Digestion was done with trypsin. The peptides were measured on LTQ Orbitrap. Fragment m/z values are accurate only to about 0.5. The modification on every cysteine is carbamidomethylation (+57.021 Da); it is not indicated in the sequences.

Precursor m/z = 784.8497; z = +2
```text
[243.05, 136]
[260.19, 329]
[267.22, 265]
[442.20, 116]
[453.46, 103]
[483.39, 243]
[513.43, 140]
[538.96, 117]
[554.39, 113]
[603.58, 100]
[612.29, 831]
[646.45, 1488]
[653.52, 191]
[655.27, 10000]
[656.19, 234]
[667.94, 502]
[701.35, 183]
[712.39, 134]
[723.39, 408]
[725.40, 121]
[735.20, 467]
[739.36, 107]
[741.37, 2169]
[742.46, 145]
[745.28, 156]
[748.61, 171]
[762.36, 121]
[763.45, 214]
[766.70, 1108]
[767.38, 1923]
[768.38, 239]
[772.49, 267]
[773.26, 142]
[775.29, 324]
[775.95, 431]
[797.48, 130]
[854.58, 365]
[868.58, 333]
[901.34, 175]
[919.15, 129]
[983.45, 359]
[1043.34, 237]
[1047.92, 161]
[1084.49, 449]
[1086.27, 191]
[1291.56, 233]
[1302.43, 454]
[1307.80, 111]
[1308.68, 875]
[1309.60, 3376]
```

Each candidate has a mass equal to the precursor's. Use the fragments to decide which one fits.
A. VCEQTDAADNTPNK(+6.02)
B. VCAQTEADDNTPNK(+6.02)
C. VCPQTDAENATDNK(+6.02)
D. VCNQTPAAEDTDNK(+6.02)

C, peptide VCPQTDAENATDNK(+6.02). Compare the matched b and y ions: 6 for A, 6 for B, 17 for C and 9 for D.

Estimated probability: 99%
Labelled peaks: [(260.19, "b2"), (267.22, "y2"), (483.39, "y4"), (646.45, "y12-H2O++"), (655.27, "y12++"), (735.20, "y13++"), (772.49, "b7"), (775.95, "precursor-H2O++"), (868.58, "y8"), (983.45, "y9"), (1084.49, "y10"), (1291.56, "y12-H2O"), (1302.43, "b12"), (1309.60, "y12")]